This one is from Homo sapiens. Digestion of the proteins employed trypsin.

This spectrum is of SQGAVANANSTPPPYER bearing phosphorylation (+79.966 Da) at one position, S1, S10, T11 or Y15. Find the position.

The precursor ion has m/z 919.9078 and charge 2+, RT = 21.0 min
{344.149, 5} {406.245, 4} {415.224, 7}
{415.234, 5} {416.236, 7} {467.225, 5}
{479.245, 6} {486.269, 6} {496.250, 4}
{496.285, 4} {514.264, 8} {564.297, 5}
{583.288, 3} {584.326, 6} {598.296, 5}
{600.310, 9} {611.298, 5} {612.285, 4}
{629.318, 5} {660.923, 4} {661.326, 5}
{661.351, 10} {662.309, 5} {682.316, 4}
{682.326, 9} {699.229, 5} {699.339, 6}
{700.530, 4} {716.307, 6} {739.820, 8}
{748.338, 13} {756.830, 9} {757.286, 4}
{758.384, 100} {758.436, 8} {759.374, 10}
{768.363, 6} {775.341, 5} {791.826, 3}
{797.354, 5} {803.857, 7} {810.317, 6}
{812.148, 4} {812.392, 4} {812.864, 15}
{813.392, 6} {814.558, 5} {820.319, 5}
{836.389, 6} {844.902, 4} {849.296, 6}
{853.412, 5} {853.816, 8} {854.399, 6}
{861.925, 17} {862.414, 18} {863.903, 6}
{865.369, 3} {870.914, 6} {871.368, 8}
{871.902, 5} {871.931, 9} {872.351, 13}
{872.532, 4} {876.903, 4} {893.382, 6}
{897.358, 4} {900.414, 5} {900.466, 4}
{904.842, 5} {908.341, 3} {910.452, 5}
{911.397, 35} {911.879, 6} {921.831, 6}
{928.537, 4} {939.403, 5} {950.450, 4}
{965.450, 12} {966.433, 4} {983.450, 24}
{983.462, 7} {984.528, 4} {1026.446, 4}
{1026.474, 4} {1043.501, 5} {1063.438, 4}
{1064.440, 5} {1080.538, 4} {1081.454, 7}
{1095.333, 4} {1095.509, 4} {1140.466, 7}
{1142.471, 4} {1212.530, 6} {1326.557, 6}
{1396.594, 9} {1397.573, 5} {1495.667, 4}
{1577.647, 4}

b10 at 900.414 and y7 at 939.403 can be explained by T11 but not by S10. y3 at 467.225, y5 at 661.326 and y6 at 758.384 will fit T11 but will not fit Y15. b6 at 514.264, y13(2+) at 748.338 and y12 at 1396.594 can be explained by T11 but not by S1. Site = T11; peptide = SQGAVANANST(+79.97)PPPYER.

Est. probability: 98%
Peak labels: y3 = 467.23; y5 = 661.33; y6 = 758.38; y7 = 939.40; y8 = 1026.45; y9 = 1140.47; y12 = 1396.59; y13 = 1495.67; y13(2+) = 748.34; b6 = 514.26; b8 = 699.34; b9 = 813.39; b10 = 900.41; y13-17(2+) = 739.82; y14-17(2+) = 775.34; y15-17(2+) = 803.86; b6-18 = 496.25; b8-17 = 682.32; b11-98 = 983.45; b11-18 = 1063.44; a6 = 486.27; precursor-98(2+) = 870.91; precursor-17(2+) = 911.40